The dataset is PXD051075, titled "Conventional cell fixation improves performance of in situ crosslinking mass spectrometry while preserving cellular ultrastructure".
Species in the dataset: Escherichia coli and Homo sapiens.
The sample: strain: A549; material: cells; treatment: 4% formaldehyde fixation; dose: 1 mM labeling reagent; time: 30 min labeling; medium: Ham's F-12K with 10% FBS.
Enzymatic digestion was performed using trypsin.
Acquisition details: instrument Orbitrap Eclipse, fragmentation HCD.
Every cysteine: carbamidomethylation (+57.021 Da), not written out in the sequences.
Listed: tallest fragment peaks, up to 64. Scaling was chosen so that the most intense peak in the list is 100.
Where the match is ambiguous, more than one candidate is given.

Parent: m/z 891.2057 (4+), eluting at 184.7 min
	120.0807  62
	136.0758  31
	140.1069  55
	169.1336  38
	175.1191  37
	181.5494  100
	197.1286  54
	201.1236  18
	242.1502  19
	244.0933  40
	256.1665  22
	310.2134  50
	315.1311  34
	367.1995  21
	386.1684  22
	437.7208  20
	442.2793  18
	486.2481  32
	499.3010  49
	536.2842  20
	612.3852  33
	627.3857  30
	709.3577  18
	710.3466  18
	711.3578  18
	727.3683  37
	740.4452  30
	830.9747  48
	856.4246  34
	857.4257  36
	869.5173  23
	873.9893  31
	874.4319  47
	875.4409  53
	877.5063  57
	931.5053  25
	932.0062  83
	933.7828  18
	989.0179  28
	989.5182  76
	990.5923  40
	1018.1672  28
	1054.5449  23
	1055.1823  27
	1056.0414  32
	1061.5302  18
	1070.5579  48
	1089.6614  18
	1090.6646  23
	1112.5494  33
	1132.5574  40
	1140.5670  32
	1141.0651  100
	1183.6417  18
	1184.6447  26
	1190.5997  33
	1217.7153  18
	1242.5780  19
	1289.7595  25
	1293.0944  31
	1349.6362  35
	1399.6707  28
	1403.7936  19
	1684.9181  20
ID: QLSPTEAFPVLVGDMDN[+0.9840]SGSLNAQVIHQLGPGLR (0.50); else QLSPTEAFPVLVGDMDNSGSLN[+0.9840]AQVIHQLGPGLR (0.40)
Protein: Mitochondrial import receptor subunit TOM40 homolog (TOMM40, O96008) | Protein's organism: Homo sapiens | Observed mass: 3560.794 Da
Explained peaks for the leading candidate: 120.0807: imm(F); 175.1191: y1; 242.1502: b2; 310.2134: internal-PVL; 442.2793: y4; 499.3010: y5; 612.3852: y6; 709.3577: b7-H2O; 710.3466: b7-NH3; 727.3683: b7; 740.4452: y7; 856.4246: b8-H2O; 857.4257: b8-H2O isotope; 873.9893: y17(2+); 874.4319: b8; 875.4409: b8 isotope; 877.5063: y8; 931.5053: y18(2+); 989.0179: y19(2+); 990.5923: y9; 1054.5449: y20(2+); 1070.5579: b10; 1089.6614: y10; 1090.6646: y10 isotope; 1140.5670: y22(2+); 1183.6417: b11; 1184.6447: b11 isotope; 1217.7153: y11